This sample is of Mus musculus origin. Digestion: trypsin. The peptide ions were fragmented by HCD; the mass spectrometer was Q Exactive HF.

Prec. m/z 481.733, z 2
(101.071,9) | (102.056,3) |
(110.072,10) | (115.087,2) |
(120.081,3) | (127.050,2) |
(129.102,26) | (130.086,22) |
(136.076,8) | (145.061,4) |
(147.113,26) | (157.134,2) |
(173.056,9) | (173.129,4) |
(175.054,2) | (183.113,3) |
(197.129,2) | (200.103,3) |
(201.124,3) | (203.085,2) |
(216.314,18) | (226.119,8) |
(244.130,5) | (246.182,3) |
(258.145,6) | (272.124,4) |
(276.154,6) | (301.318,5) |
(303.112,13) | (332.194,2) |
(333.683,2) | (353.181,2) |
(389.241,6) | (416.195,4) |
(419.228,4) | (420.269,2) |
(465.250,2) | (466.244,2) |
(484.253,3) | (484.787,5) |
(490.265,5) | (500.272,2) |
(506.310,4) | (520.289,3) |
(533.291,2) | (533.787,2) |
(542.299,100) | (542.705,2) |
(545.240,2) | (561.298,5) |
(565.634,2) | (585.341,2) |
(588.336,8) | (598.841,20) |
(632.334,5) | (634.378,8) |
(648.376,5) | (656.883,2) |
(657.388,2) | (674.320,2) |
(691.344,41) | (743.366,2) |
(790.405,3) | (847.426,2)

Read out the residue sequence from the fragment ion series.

For the precursor at m/z 481.733 in charge state 2+, the neutral mass is 961.451 Da.

The y ions, taken from the C-terminus, build up from water plus a proton (19.018):
y1 147.113: +128.095 = K
y2 276.154: +129.041 = E
y3 389.241: +113.087 = L/I
y5 588.336: +199.095 = a gap that fits A + Q (order open)
y6 691.344: +103.008 = C
y7 790.405: +99.061 = V
y8 847.426: +57.021 = G
From the last y ion to the whole peptide (MH+): 115.03 = D

b ladder from the N-terminus, baseline proton = 1.007:
b2 173.056: +172.049 = a gap that fits D + G (order open)
b3 272.124: +99.068 = V

Reading, N- to C-terminus: DGVC<gap 199.095>LEK (unresolved stretches are given as masses). Each L may be isoleucine.

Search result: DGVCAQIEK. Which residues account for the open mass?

199.095 Da is AQ, whose residues add up to 199.096.
The whole peptide comes to 961.454 Da, against 961.451 measured.

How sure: 99%
Ions assigned: {"imm Q": 101.071, "imm E": 102.056, "y1-H2O": 129.102, "y1-NH3": 130.086, "a2": 145.061, "y1": 147.113, "b2": 173.056, "a3": 244.130, "y2-H2O": 258.145, "b3": 272.124, "y2": 276.154, "int(CAQ)": 303.112, "y3": 389.241, "int(CAQI)": 416.195, "y4-NH3": 500.272, "y5": 588.336, "y6-NH3": 674.320, "y6": 691.344, "y7": 790.405, "y8": 847.426}
Probably mixed in: QLQNISQAAASGGAK (3+, m/z 481.92): y4 332.194, y5 419.228, b4 484.253, y6 490.265, y7 561.298, y8 632.334